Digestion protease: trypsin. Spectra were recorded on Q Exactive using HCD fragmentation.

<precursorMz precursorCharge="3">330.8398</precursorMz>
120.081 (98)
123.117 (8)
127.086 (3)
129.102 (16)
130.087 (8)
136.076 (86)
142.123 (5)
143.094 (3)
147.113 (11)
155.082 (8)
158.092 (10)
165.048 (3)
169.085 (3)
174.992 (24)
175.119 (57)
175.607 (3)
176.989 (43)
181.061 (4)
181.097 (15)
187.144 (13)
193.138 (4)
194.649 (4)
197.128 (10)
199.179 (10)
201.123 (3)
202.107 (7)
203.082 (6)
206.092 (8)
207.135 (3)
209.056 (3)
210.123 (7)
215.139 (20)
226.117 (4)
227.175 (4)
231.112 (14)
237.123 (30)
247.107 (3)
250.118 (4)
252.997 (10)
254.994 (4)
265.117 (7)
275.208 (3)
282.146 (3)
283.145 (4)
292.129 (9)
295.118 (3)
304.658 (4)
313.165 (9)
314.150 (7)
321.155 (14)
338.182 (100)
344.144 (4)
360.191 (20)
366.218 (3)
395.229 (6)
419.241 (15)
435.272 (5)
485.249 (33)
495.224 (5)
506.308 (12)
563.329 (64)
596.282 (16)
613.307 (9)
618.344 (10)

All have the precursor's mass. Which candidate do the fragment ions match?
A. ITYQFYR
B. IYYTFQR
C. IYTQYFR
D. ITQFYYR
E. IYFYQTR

A fits best.

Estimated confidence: secure
Fragment annotation:
y2: 338.182
immonium F: 120.081
immonium Y: 136.076
y1: 175.119
y3: 485.249
int. TY-CO: 237.123
b3-H2O: 360.191
b2: 215.139
y4-NH3: 596.282
y2-NH3: 321.155
a2: 187.144
b2-H2O: 197.128
y1-NH3: 158.092
int. YQ: 292.129
y4: 613.307
int. TY: 265.117
int. TY-H2O: 247.107